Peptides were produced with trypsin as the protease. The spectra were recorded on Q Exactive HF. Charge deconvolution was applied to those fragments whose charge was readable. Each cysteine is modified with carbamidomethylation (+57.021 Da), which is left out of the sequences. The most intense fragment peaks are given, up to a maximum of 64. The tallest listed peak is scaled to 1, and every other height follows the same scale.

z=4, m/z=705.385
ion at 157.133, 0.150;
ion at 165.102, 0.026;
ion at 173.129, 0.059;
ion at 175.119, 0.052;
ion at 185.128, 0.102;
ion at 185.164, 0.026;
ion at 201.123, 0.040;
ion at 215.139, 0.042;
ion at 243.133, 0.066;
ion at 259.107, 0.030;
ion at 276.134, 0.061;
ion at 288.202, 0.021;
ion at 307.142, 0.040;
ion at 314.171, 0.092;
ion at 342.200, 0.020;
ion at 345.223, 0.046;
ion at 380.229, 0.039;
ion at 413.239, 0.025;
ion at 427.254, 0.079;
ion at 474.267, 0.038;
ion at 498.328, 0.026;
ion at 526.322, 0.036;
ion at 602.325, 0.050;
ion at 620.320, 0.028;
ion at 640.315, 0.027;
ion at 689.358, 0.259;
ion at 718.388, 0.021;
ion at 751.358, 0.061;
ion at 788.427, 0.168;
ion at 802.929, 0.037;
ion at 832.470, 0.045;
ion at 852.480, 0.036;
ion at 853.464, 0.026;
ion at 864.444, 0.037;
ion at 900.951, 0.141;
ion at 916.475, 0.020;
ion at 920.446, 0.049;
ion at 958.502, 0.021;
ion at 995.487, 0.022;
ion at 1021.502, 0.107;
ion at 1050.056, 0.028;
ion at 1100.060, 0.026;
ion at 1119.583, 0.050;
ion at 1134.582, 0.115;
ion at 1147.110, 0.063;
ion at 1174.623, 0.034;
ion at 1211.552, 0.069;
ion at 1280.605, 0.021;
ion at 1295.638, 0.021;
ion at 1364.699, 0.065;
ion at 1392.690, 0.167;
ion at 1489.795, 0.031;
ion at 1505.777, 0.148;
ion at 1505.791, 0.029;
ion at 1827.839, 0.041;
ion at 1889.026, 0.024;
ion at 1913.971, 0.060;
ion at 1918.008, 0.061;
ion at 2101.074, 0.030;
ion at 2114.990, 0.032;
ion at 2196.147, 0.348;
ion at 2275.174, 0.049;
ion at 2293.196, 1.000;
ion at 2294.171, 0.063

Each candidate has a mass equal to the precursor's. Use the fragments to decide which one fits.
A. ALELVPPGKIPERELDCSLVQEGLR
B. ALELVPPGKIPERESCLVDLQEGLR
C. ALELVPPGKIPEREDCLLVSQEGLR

Best fit: C
In terms of matched b and y ions, the counts are 16 for A, 15 for B and 19 for C.

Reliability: 0.99
Fragment assignments:
a2: 157.133
y1: 175.119
b2: 185.128
internal LE-28: 215.139
internal LE: 243.133
y2: 288.202
b3: 314.171
internal ELV: 342.200
y3: 345.223
internal PPGK: 380.229
b4: 427.254
y4: 474.267
a5: 498.328
b5: 526.322
y5: 602.325
y6: 689.358
y7: 788.427
y15(2+): 900.951
y18(2+): 1050.056
y20(2+): 1147.110
y10: 1174.623
y16: 1913.971
b17: 1918.008
y19: 2196.147
y20-18: 2275.174
y20: 2293.196